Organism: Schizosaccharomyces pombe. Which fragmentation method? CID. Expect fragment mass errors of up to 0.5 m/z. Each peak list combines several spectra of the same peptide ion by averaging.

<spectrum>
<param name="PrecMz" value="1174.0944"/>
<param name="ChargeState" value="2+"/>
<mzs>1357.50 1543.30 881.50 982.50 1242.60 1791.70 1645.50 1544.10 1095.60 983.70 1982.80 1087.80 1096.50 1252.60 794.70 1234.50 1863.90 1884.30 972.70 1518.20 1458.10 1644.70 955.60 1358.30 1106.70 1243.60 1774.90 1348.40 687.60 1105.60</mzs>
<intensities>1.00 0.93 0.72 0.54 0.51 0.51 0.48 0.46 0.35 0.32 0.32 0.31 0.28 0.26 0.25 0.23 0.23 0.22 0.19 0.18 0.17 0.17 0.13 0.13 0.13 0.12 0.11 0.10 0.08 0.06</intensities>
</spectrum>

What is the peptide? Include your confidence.
* LGSNIAFTSVDFLTSSNEVFAK (confidence 99%)

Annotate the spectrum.
881.50 is y8; 982.50 is y9; 1095.60 is y10; 1242.60 is y11; 1357.50 is y12; 1644.70 is y15; 1791.70 is y16; 1105.60 is b11; 1252.60 is b12; 1982.80 is b19; 1774.90 is y16-NH3; 972.70 is b10-H2O; 1234.50 is b12-H2O; 1096.50 is y10 M+1; 1243.60 is y11 M+1; 1358.30 is y12 M+1

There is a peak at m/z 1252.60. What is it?
The peak at m/z 1252.60 is b12: the first 12 residues (LGSNIAFTSVDF), charge 1+.

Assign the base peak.
That's y12 at m/z 1357.50, in other words the last 12 residues (DFLTSSNEVFAK), charge 1+.

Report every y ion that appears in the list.
y8, y9, y10, y11, y12, y15 and y16.